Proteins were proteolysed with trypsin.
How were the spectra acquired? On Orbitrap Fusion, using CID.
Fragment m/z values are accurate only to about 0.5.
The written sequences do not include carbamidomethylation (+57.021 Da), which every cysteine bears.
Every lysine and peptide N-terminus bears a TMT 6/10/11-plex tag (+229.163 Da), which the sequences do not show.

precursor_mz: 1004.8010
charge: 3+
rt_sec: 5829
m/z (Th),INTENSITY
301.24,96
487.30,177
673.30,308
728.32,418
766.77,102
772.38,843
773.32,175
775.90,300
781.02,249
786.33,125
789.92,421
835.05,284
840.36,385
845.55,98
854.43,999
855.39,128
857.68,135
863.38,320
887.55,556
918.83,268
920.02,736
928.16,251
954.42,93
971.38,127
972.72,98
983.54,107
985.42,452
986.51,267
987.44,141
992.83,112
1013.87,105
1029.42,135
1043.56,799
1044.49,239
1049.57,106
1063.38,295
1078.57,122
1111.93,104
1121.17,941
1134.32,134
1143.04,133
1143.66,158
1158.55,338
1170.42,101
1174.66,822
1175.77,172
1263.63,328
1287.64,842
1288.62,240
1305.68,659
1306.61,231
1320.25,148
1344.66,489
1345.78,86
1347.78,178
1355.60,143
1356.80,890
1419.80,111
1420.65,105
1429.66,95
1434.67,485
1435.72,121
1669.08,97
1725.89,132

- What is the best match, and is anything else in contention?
  APQSDEATEEGPHEMMGVDVGELAQR
Probability: 99%

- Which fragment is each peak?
  b1 at 301.24; y4 at 487.30; y6 at 673.30; b5 at 728.32; y7 at 772.38; y7 13C at 773.32; b13-H2O++ at 781.02; y14++ at 786.33; b13++ at 789.92; y15++ at 835.05; b6-NH3 at 840.36; b14-H2O++ at 845.55; b14++ at 854.43; y16++ at 863.38; y8 at 887.55; b15++ at 920.02; y17++ at 928.16; y18-H2O++ at 983.54; b16++ at 985.42; y9 at 986.51; y9 13C at 987.44; y18++ at 992.83; b17++ at 1013.87; b8 at 1029.42; y10 at 1043.56; y10 13C at 1044.49; b18++ at 1063.38; y20++ at 1078.57; b19++ at 1121.17; y21++ at 1143.04; b9 at 1158.55; b20++ at 1170.42; y11 at 1174.66; y11 13C at 1175.77; b22++ at 1263.63; b10 at 1287.64; y12 at 1305.68; y12 13C at 1306.61; b23++ at 1320.25; b11 at 1344.66; b11 13C at 1345.78; y25-H2O++ at 1347.78; b24++ at 1355.60; y25++ at 1356.80; b25++ at 1419.80; y13 at 1434.67; y13 13C at 1435.72; y16 at 1725.89

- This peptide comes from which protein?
  Nucleolar protein 1 (PAPYR_1303, A0ABQ8UXL4), residues 94 to 119.

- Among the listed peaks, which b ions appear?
  b1, b5, b8, b9, b10, b11, b13, b14, b15, b16, b17, b18, b19, b20, b22, b23, b24 and b25.